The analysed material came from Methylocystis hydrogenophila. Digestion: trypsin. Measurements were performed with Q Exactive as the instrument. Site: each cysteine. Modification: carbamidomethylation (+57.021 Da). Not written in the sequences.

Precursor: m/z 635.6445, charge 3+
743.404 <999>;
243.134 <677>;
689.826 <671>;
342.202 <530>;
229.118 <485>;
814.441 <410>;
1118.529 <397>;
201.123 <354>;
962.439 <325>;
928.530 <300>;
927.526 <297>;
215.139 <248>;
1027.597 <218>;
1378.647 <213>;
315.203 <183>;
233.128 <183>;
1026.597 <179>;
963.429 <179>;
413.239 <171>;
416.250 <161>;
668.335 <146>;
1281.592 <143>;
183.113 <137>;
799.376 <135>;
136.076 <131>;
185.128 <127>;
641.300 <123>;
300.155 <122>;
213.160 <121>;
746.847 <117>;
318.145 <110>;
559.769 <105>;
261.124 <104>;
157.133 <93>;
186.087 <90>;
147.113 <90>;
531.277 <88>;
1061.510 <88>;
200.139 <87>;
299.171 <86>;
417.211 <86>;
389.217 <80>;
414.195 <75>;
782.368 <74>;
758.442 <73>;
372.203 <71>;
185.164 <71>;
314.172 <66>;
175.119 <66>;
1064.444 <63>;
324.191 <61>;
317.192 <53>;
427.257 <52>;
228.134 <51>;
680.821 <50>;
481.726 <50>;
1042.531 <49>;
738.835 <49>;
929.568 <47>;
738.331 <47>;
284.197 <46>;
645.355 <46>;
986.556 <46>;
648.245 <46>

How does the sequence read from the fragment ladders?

Neutral mass 1903.912 Da (precursor m/z 635.6445, 3+).

y fragments, read from the C-terminus, starting with one water and one proton (19.018):
y1 147.113: +128.095 = K
y3 315.203: +168.090 = possibly A + P
y4 416.250: +101.047 = T
y5 531.277: +115.027 = D
y6 668.335: +137.058 = H
y7 799.376: +131.041 = M
y8 962.439: +163.063 = Y
y9 1061.510: +99.071 = V
y10 1118.529: +57.019 = G
y11 1281.592: +163.063 = Y
y12 1378.647: +97.055 = P
Subtract the last y ion from the whole peptide (MH+): 526.27 = an unread stretch

Stepping through the b ions from the N-terminus, beginning from a proton (1.007):
b2 229.118: +228.111 = possibly D + L/I, or E + V, or M + P
b3 342.202: +113.084 = L/I
b4 413.239: +71.037 = A

From b 413.239, y 1378.647 and the neutral mass: 114.04 = N

Putting the steps together: [gap 228.111]LANPYGVYMHDT[gap 168.090]K. This is not a full sequence. Each L may be isoleucine.

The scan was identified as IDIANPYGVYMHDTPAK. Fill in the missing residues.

228.111 = ID (calculated 228.111)
168.090 = PA (calculated 168.090)
Whole peptide: calculated 1903.914 Da, measured 1903.912.

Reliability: confident
Explained peaks: y1 at 147.113, y3 at 315.203, y4 at 416.250, y5 at 531.277, y6 at 668.335, y7 at 799.376, y8 at 962.439, y8++ at 481.726, y9 at 1061.510, y10 at 1118.529, y10++ at 559.769, y11 at 1281.592, y11++ at 641.300, y12 at 1378.647, y12++ at 689.826, y13++ at 746.847, y14++ at 782.368, b2 at 229.118, b3 at 342.202, b4 at 413.239, y2-H2O at 200.139, y12-H2O++ at 680.821, y13-NH3++ at 738.331, b3-H2O at 324.191, a2 at 201.123, int. IA-CO at 157.133, int. IA at 185.128, int. AN at 186.087, int. PY-CO at 233.128, int. PY at 261.124, int. IAN at 299.171, int. DIA at 300.155, int. PYG at 318.145, int. DIAN at 414.195, int. PYGV at 417.211, Imm-Y at 136.076, y13-NH3++ iso1 at 738.835